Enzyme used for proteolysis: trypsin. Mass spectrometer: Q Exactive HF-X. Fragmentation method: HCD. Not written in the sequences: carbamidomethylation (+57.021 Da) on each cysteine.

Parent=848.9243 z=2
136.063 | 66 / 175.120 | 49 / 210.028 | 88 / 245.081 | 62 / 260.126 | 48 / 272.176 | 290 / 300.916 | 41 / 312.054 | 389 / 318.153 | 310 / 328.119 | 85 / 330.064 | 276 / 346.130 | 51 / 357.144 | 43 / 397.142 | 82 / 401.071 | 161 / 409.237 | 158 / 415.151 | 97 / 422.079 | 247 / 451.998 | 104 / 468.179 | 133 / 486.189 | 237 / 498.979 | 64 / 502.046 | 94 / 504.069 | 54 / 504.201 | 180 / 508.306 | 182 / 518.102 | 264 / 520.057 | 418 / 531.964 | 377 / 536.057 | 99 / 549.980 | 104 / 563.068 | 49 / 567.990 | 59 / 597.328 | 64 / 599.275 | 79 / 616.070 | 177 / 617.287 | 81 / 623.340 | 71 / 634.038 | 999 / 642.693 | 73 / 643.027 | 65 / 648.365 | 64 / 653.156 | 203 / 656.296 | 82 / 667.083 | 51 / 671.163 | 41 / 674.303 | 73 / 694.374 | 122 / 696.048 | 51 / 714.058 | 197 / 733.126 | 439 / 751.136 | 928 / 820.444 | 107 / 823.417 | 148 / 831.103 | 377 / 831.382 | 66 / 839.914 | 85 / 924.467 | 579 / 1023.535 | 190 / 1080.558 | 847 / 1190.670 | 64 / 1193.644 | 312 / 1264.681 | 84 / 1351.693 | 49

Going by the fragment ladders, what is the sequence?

From precursor m/z 848.9243 and charge 2+, the neutral mass comes to 1695.834 Da.

y series, read from the C-terminus, beginning at water plus a proton (19.018):
y1 175.120: +156.102 = R
y2 272.176: +97.056 = P
y3 409.237: +137.061 = H
y4 508.306: +99.069 = V
y5 623.340: +115.034 = D
y6 694.374: +71.034 = A
y7 823.417: +129.043 = E
y8 924.467: +101.050 = T
y9 1023.535: +99.068 = V
y10 1080.558: +57.023 = G
y11 1193.644: +113.086 = L/I
y12 1264.681: +71.037 = A
What remains between the final y ion and the whole peptide (MH+)? 432.16 = a gap, left open

The b series is read from the N-terminus and starts from a proton (1.007):
b2 245.081: +244.074 = a gap that fits D + E, or M(+15.99) + P (order open)
b3 346.130: +101.049 = T
b5 504.201: +158.071 = a gap that fits A + S, or G + T (order open)
b6 617.287: +113.086 = L/I
b7 674.303: +57.016 = G

b 346.130 plus y 1264.681 differs from the neutral mass plus two protons by 87.04 = S

Sequence with mass gaps: <244.074>TSALGVTEADVHPR. L is written for L/I.

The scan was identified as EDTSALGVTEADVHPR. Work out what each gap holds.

Gap 244.074 -> ED (244.070)
The peptide's calculated mass is 1695.806 Da.

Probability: 99%
Peak assignments:
- y10, 1080.558
- y8, 924.467
- y11, 1193.644
- y2, 272.176
- b5-H2O, 486.189
- y9, 1023.535
- y4, 508.306
- b5, 504.201
- y3, 409.237
- y7, 823.417
- y6, 694.374
- b4-H2O, 415.151
- b3-H2O, 328.119
- precursor-H2O²⁺, 839.914
- y12, 1264.681
- b7-H2O, 656.296
- b6, 617.287
- b6-H2O, 599.275
- b7, 674.303
- y5, 623.340
- y11²⁺, 597.328
- b2, 245.081
- b3, 346.130
- y1, 175.120
- int(TSA), 260.126